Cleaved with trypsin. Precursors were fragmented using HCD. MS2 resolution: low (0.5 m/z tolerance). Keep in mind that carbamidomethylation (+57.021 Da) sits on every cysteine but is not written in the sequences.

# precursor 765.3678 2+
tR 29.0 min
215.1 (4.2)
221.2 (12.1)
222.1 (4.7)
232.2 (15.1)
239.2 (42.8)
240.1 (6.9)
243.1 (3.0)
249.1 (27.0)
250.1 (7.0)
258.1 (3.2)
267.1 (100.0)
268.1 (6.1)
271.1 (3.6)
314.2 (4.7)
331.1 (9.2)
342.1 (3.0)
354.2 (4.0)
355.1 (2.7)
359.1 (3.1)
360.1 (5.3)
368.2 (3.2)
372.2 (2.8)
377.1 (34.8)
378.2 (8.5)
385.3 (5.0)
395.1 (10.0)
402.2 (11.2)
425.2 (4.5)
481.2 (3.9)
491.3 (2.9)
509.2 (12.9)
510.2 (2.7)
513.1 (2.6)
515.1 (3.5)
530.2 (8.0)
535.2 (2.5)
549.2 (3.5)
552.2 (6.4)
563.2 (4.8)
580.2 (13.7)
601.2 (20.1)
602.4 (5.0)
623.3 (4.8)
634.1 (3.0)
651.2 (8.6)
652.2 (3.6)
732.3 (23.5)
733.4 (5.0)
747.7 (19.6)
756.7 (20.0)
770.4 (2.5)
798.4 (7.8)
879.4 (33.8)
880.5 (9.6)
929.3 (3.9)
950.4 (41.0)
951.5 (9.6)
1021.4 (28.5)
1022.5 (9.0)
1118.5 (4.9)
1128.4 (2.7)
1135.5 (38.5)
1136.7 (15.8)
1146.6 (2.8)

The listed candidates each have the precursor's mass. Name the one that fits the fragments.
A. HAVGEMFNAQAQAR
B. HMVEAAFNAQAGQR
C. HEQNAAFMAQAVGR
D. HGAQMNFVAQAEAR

HEQNAAFMAQAVGR, labeled C. Compare the matched b and y ions: 0 for A, 3 for B, 18 for C and 1 for D.

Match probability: 99%
Annotated peaks:
232.2	y2
331.1	y3
402.2	y4
530.2	y5
601.2	y6
732.3	y7
879.4	y8
950.4	y9
1021.4	y10
1135.5	y11
267.1	b2
395.1	b3
509.2	b4
580.2	b5
651.2	b6
798.4	b7
929.3	b8
1128.4	b10
215.1	y2-NH3
314.2	y3-NH3
513.1	y5-NH3
1118.5	y11-NH3
249.1	b2-H2O
377.1	b3-H2O
563.2	b5-NH3
634.1	b6-NH3
239.2	a2
481.2	a4
552.2	a5
623.3	a6
510.2	b4 13C
652.2	b6 13C
733.4	y7 13C
880.5	y8 13C
951.5	y9 13C
1022.5	y10 13C
1136.7	y11 13C